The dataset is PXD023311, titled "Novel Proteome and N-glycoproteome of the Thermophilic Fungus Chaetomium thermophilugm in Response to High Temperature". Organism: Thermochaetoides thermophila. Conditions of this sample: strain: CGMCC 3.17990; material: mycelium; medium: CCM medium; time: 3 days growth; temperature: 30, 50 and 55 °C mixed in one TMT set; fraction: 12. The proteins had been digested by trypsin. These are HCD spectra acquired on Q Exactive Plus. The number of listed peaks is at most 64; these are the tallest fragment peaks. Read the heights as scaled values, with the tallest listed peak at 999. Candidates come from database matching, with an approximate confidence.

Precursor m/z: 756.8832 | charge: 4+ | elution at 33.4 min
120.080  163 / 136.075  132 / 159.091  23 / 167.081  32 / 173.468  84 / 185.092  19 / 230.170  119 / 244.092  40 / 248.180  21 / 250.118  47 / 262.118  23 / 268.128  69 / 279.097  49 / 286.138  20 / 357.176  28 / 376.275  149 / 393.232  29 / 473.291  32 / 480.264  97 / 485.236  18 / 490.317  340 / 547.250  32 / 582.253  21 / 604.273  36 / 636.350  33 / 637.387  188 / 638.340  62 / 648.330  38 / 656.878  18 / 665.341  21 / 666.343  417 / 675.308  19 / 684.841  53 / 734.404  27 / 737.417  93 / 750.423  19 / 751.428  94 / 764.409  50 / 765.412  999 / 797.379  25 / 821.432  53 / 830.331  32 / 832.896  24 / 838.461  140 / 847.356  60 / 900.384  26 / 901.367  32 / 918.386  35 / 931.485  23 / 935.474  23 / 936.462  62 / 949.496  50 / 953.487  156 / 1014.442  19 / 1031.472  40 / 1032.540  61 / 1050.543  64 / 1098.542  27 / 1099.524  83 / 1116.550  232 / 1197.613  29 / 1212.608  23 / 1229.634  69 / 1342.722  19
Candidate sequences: {"[+229.1629]-YSWVPSTFNGAGDALIYDSNFNK[+229.1629]": 0.99}
PTMs: a TMT 6/10/11-plex tag on the N-terminus and a TMT 6/10/11-plex tag on K23
Calculated mass: 3023.5071 Da
Error: -1.1 ppm
Bond coverage: 16 of 22
Source protein: Beta-xylanase (CTHT_0050050, G0SBF1)
Residues: 304-326
Observed mass: 3023.504 Da
Residues the ladder does not order: P5-S6, N9-A14
Fragment matches: 765.412 b4; 666.343 b3; 490.317 y2; 1116.550 y7; 637.387 y3; 120.080 imm. F; 953.487 y6; 376.275 y1; 838.461 y5; 136.075 imm. Y; 230.170 whole tag; 480.264 b2; 751.428 y4; 737.417 a4; 1099.524 y7-17; 268.128 int(PST-18); 1229.634 y8; 1050.543 b7; 936.462 y6-17; 1032.540 b7-18; 821.432 y5-17; 949.496 b6; 279.097 int(YD); 244.092 int(AGD); 648.330 b3-18; 604.273 int(PSTFNG); 167.081 int(PS-18); 473.291 y2-17; 547.250 int(PSTFN); 393.232 b1; 1197.613 b8; 357.176 int(GDAL); 734.404 y4-17; 1098.542 y7-18; 262.118 int(FN); 935.474 y6-18; 159.091 imm. W; 931.485 b6-18; 1212.608 y8-17; 286.138 int(PST); 1342.722 y9; 185.092 int(PS)